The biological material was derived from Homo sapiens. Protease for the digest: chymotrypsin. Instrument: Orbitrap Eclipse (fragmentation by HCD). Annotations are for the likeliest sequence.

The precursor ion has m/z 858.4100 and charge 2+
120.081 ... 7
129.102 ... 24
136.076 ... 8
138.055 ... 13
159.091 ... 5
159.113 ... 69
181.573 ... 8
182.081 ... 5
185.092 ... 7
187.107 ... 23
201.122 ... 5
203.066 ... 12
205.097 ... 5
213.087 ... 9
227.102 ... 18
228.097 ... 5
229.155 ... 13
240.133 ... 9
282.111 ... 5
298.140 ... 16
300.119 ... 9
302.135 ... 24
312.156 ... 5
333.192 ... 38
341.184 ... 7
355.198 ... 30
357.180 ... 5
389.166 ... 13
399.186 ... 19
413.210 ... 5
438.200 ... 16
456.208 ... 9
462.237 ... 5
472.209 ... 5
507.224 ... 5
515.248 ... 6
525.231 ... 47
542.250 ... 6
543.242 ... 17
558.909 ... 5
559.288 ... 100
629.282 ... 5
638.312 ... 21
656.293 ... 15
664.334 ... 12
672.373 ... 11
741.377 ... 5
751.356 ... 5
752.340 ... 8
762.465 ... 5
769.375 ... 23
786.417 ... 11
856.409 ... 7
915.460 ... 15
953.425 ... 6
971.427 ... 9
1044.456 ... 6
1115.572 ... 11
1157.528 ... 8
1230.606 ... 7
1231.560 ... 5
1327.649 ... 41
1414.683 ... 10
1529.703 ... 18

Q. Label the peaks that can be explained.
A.
205.097 y1
333.192 y2
462.237 y3
559.288 y4
672.373 y5
786.417 y6
915.460 y7
1115.572 y9
1230.606 y10
1327.649 y11
664.334 y11(2+)
1414.683 y12
1529.703 y13
187.107 b2
302.135 b3
389.166 b4
1044.456 b10
1157.528 b11
769.375 y6-NH3
159.113 a2
185.092 int SP
201.122 int SL
203.066 int DS
213.087 int PD
227.102 int PE
282.111 int DSP-H2O
300.119 int DSP
355.198 int PEK
399.186 int VDSP
542.250 int PDSLE
656.293 int PDSLEN
159.091 W immonium

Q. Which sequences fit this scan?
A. SVDSPDSLENIPEKW, probability 99%

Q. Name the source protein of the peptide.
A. Rho-related GTP-binding protein RhoB (RHOB, P62745), residues 85 to 99.

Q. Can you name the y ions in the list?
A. y1, y2, y3, y4, y5, y6, y7, y9, y10, y11, y12 and y13.

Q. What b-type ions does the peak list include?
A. b2, b3, b4, b10 and b11.

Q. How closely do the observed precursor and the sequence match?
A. With a calculated m/z of 858.4098, the error comes to +0.3 ppm.